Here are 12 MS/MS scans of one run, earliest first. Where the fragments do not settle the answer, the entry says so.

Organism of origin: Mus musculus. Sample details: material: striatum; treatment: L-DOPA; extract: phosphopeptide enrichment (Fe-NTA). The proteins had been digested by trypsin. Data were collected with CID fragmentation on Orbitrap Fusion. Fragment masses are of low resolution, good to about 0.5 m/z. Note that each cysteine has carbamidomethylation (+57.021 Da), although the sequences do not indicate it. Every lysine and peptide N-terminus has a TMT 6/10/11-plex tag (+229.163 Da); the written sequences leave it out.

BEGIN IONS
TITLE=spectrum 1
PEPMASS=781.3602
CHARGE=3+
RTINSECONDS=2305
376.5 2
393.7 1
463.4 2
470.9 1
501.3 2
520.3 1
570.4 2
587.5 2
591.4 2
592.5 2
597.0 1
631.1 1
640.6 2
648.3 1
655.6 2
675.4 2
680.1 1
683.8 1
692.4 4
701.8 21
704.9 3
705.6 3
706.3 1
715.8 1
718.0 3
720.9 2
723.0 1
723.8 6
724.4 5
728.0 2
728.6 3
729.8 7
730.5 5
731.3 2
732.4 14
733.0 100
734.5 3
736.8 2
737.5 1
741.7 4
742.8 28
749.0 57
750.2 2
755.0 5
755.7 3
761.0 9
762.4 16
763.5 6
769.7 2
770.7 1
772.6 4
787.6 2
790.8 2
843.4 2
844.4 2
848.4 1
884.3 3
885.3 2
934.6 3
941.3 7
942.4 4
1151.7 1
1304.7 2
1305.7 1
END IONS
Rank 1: RDS(+79.97)SEGPPGSEGDGGGQSK
Confidence: possible
Next best: RDSS(+79.97)EGPPGSEGDGGGQSK [unlikely]; RDSSEGPPGS(+79.97)EGDGGGQSK [unlikely]
Too few site-determining ions to place the modification firmly.
Taxon: Mus musculus
Fragment annotation (best match): 463.4 y2, 501.3 b2, 570.4 b3-H3PO4, 655.6 b11-H3PO4^2, 692.4 y13-H2O^2, 701.8 y13^2, 704.9 b11^2, 724.4 b12-H2O^2, 729.8 y14^2, 733.0 b12^2, 741.7 b13-H3PO4^2, 749.0 parent-H3PO4^3, 762.4 y6, 763.5 y6 isotope, 884.3 b5, 885.3 b5 isotope, 934.6 y8, 941.3 b6, 942.4 b6 isotope

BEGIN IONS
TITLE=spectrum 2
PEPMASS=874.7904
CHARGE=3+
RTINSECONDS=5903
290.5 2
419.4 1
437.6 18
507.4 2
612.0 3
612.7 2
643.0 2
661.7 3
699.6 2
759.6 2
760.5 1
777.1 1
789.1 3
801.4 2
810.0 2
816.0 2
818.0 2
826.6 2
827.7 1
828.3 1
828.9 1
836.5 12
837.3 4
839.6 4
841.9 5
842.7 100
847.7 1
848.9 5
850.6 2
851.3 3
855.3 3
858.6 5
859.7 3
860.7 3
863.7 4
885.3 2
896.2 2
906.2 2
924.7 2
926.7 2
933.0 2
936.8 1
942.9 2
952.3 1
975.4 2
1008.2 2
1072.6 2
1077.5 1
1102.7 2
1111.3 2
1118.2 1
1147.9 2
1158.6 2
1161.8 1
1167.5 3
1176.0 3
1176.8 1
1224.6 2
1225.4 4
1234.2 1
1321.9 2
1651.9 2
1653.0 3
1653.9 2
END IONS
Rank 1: SETLVNAQQTPLGT(+79.97)PKEN(+0.98)R
Confidence: likely
Fragment annotation: 437.6 y5^2 or b6^2, 661.7 y9^2, 1167.5 b17^2, 1176.0 b18-H3PO4^2

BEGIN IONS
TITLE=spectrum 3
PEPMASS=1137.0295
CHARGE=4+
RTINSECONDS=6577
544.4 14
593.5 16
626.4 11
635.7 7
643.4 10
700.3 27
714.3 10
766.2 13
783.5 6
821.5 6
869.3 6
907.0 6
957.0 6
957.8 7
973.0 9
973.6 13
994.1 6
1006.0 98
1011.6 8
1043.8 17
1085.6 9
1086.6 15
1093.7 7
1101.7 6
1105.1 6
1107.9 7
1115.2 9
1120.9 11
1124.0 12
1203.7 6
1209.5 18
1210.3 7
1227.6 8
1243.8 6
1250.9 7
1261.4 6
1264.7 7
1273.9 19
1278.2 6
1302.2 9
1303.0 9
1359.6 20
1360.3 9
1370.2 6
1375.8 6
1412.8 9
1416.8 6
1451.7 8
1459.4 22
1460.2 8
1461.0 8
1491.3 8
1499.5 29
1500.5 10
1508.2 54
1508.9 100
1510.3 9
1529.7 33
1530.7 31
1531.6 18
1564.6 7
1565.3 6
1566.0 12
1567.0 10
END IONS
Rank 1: QADVADQQTTELPAEN(+0.98)GETENQSPASEEEKEAKS(+79.97)D selected as M+1
Confidence: likely
Next best: QADVADQQTTELPAENGETEN(+0.98)QSPASEEEKEAKS(+79.97)D selected as M+1 [unlikely]
Taxon: Mus musculus
Fragment annotation (best match): 544.4 b3, 626.4 b4-NH3, 643.4 b4, 714.3 b5, 907.0 y20^3, 973.0 y13^2, 1006.0 y23^3, 1043.8 y24^3, 1085.6 b8, 1086.6 y25^3, 1115.2 b19^2, 1209.5 y17^2, 1227.6 b21-H2O^2, 1264.7 y18-H2O^2, 1273.9 y18^2, 1302.2 y19^2, 1359.6 y20^2, 1375.8 y8-H3PO4, 1416.8 b11, 1459.4 y23-H3PO4^2 or y22^2, 1508.2 y23^2, 1529.7 b12, 1530.7 b12 isotope, 1564.6 y24^2

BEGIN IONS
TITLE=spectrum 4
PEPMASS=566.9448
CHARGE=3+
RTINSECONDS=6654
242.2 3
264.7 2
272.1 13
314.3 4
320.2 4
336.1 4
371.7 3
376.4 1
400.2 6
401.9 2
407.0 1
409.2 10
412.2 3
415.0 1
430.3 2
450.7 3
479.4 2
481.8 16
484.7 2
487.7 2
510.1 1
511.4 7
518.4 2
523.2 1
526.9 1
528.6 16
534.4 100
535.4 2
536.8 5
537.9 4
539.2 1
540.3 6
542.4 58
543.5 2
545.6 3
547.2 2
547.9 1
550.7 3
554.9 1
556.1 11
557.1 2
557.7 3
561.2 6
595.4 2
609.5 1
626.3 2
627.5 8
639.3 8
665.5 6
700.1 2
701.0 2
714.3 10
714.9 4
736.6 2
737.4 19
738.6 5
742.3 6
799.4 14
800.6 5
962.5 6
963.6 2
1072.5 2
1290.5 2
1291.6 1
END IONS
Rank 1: IS(+79.97)VQYGDAFHPR
Confidence: confident
Formula: C71[13C]4H113N19[15N]O23P
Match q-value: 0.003
Taxon: Mus musculus
Order taken from the database: I1-Q4, P11-R12
Fragment annotation: 272.1 y2, 314.3 y5^2, 371.7 y6^2, 400.2 y7^2, 409.2 y3, 412.2 b2-H3PO4, 481.8 y8^2, 487.7 b7-H3PO4^2, 511.4 b3-H3PO4, 534.4 parent-H3PO4^3, 556.1 y4, 557.1 y4 isotope, 639.3 b4-H3PO4, 665.5 b10-H3PO4^2, 714.3 b10^2, 737.4 b4, 738.6 b4 isotope, 742.3 y6, 799.4 y7, 800.6 y7 isotope, 962.5 y8, 963.6 y8 isotope, 1072.5 b7

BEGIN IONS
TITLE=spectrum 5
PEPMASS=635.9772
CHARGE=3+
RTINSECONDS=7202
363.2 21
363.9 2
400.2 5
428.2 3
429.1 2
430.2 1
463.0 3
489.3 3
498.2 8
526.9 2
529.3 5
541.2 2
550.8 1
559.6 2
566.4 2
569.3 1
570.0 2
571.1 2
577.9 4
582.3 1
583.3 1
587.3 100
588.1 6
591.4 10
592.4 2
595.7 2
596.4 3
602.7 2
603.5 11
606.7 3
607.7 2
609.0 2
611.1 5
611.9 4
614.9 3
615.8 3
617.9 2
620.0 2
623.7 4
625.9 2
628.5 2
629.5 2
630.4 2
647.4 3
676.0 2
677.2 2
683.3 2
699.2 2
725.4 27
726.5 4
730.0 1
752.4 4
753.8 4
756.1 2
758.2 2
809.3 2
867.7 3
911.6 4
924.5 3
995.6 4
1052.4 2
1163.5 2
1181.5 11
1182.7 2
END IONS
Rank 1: S(+79.97)LELN(+0.98)GAGEPVEGAPR
Confidence: probable
Formula: C75[13C]4H130N20[15N]O31P
Taxon: Mus musculus
Order taken from the database: S1-L4, N5-G6, G13-R16
Fragment annotation: 363.2 y7^2, 400.2 y4, 526.9 b8^2, 529.3 y5, 577.9 y12^2, 591.4 b9^2, 603.5 parent-H3PO4^3, 628.5 y6, 725.4 y7, 726.5 y7 isotope, 752.4 b4, 911.6 y9, 924.5 b6, 995.6 b7, 1181.5 b9, 1182.7 b9 isotope

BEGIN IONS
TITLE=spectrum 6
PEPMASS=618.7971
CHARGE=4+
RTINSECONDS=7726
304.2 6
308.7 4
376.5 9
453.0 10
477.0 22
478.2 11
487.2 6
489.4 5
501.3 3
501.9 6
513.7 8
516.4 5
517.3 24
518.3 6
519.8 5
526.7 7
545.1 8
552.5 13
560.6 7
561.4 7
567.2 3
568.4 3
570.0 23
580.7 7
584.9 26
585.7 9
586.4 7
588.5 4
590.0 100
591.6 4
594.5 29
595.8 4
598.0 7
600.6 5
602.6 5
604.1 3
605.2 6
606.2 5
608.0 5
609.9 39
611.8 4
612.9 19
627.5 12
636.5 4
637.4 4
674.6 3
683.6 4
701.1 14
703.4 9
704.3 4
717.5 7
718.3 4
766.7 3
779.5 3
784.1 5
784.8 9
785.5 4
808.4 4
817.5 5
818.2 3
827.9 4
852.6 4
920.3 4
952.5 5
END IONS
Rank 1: SSIVSNSS(+79.97)FDSVPVSLHDER selected as M+1
Confidence: possible
Next best: SSIVSNS(+79.97)SFDSVPVSLHDER selected as M+1 [unlikely]; SSIVSNSSFDS(+79.97)VPVSLHDER selected as M+1 [unlikely]
Too few site-determining ions to place the modification firmly.
Taxon: Mus musculus
Fragment annotation (best match): 304.2 y2, 453.0 b7^2, 477.0 y8^2, 489.4 a3, 517.3 b3, 518.3 b3 isotope, 552.5 y14^3, 570.0 y10^2, 594.5 parent-H3PO4^4, 609.9 b9^2, 627.5 y11^2, 701.1 y12^2, 703.4 b5, 704.3 b5 isotope, 784.8 y13^2, 817.5 b6, 827.9 y14^2, 952.5 y8

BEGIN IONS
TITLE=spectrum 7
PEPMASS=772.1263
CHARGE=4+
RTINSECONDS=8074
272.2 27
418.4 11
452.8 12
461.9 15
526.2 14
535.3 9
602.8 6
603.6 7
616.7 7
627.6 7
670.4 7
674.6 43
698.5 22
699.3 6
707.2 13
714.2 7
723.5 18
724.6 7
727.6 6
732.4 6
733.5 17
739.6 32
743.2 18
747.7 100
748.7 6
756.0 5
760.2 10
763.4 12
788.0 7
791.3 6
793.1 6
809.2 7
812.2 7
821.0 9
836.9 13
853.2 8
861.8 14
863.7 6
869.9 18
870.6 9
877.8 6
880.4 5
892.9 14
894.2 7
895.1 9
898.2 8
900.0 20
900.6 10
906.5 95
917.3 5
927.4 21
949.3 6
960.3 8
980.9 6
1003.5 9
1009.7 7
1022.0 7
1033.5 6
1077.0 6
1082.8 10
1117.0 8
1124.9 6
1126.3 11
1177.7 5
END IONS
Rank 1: VINAAHSFYN(+0.98)GTTTLPISDEDRT(+79.97)PR
Confidence: probable
Formula: C128[13C]4H207N35[15N]O47P
Taxon: Mus musculus
Order taken from the database: V1-A4, G11-T23, P24-R25
Fragment annotation: 272.2 y2, 418.4 b6^2, 461.9 b7^2, 535.3 b8^2, 627.6 b4, 674.6 b10^2, 698.5 b5, 747.7 parent-H3PO4^4, 869.9 y15^2, 906.5 b23-H3PO4^3, 927.4 y16^2, 1033.5 y18-H3PO4^2, 1077.0 y19-H3PO4^2, 1082.8 y18^2, 1117.0 b19^2 or y19-H2O^2, 1126.3 y19^2

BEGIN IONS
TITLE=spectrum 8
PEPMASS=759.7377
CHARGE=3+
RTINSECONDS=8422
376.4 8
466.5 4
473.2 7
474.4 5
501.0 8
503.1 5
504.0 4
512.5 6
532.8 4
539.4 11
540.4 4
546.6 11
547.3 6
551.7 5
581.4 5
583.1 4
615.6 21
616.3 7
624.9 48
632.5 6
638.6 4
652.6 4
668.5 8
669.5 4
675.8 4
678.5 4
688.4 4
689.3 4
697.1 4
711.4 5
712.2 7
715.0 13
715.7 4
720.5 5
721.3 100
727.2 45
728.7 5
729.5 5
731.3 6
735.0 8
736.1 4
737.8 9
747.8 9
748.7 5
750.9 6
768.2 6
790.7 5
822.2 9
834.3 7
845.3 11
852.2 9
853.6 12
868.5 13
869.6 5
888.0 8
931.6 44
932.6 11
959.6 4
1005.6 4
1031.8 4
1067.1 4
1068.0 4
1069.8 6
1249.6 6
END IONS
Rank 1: PFSPPIHSSS(+79.97)PPPIAPLAR
Confidence: possible
Next best: PFSPPIHSS(+79.97)SPPPIAPLAR [unlikely]; PFSPPIHS(+79.97)SSPPPIAPLAR [unlikely]
Too few site-determining ions to place the modification firmly.
Taxon: Mus musculus
Fragment annotation (best match): 501.0 y10-H3PO4^2, 624.9 b10-H3PO4^2, 727.2 parent-H3PO4^3, 853.6 y17-H3PO4^2, 868.5 b6, 869.6 b6 isotope, 931.6 y9, 932.6 y9 isotope, 1005.6 b7

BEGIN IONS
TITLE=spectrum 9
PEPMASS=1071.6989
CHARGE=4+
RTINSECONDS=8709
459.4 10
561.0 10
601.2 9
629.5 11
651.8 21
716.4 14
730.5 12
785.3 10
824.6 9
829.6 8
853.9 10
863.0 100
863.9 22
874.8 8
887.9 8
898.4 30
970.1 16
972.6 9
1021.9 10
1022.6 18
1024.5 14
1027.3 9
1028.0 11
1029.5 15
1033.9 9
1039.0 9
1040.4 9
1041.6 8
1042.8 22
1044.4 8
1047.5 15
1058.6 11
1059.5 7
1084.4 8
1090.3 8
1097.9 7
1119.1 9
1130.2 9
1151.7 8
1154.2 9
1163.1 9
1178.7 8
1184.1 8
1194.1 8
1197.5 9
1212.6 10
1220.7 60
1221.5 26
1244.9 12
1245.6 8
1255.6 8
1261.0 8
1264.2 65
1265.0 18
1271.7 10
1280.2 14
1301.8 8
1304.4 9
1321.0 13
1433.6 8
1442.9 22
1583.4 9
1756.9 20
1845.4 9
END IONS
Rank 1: AASGITNQM(+15.99)S(+79.97)IDELSPCEEEAPSSPAEDEHNQN(+0.98)GNLD selected as M+1
Confidence: possible
Next best: AASGITNQM(+15.99)S(+79.97)IDELSPCEEEAPSSPAEDEHN(+0.98)QNGNLD selected as M+1 [unlikely]; AASGITNQM(+15.99)S(+79.97)IDELSPCEEEAPSSPAEDEHNQNGN(+0.98)LD selected as M+1 [unlikely]
Taxon: Mus musculus
Fragment annotation (best match): 459.4 b3, 629.5 b5, 730.5 b6, 863.0 y16^2, 898.4 y17^2, 972.6 b8, 1024.5 y9-NH3, 1163.1 y21-H2O^2, 1220.7 y22^2, 1244.9 b20^2, 1264.2 y23^2, 1301.8 b11-H3PO4, 1321.0 y24^2, 1442.9 y26^2, 1756.9 b14

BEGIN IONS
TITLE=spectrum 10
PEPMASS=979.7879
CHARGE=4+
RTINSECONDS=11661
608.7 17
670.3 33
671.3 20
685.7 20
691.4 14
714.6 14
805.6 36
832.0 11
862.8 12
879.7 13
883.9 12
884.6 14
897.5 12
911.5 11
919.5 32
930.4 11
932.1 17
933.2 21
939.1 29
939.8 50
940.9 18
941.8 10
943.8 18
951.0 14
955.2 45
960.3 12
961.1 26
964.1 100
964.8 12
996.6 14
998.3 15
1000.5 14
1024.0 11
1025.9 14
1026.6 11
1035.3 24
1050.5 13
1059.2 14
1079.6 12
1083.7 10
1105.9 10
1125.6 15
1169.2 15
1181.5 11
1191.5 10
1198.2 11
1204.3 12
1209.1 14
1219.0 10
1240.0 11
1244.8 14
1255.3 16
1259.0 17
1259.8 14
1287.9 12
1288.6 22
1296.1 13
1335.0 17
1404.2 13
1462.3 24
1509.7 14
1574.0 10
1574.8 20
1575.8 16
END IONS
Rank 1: unidentified

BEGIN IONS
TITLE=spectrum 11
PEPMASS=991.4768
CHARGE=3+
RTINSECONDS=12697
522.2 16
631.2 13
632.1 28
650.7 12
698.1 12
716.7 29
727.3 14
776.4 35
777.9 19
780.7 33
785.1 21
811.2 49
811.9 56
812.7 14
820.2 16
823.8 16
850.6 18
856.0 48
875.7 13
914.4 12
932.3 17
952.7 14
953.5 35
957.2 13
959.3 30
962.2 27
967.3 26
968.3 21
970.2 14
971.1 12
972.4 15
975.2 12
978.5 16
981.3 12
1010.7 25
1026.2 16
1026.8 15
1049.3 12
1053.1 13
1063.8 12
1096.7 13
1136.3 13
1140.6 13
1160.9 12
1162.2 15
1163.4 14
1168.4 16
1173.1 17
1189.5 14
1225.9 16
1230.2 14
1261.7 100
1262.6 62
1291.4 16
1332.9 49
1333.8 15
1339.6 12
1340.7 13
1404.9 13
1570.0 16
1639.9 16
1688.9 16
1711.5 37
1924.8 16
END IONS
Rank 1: LS(+79.97)LESEGANEGATAAPELSALEEAFR selected as M+1
Confidence: unlikely
Next best: LSLES(+79.97)EGANEGATAAPELSALEEAFR selected as M+1 [unlikely]
Too few site-determining ions to place the modification firmly.
Fragment annotation (best match): 522.2 y4, 785.1 b13^2, 856.0 b15^2, 1096.7 b8, 1225.9 b22^2, 1261.7 y11, 1262.6 y11 isotope, 1332.9 y12, 1333.8 y12 isotope, 1339.6 b10, 1639.9 b14

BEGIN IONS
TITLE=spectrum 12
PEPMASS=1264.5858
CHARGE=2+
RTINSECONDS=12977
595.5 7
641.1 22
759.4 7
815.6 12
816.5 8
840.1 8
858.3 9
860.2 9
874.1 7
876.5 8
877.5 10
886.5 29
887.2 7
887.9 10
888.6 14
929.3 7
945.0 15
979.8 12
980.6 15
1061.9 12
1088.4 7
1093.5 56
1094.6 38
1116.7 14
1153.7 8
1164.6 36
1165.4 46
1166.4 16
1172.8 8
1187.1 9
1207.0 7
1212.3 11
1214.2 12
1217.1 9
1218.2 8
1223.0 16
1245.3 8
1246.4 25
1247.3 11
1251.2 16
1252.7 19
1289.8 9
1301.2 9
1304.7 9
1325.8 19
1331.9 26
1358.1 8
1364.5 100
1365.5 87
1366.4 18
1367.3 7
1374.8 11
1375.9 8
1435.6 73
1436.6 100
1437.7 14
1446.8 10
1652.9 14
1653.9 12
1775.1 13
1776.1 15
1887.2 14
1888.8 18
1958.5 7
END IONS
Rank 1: TFCGT(+79.97)PDYIAPEIIAYQPY
Confidence: likely
Fragment annotation: 641.1 y5, 858.3 b5-H2O, 876.5 b5, 1088.4 b7, 1093.5 y9, 1094.6 y9 isotope, 1153.7 b8-H3PO4, 1164.6 y10, 1364.5 b9, 1365.5 b9 isotope, 1435.6 b10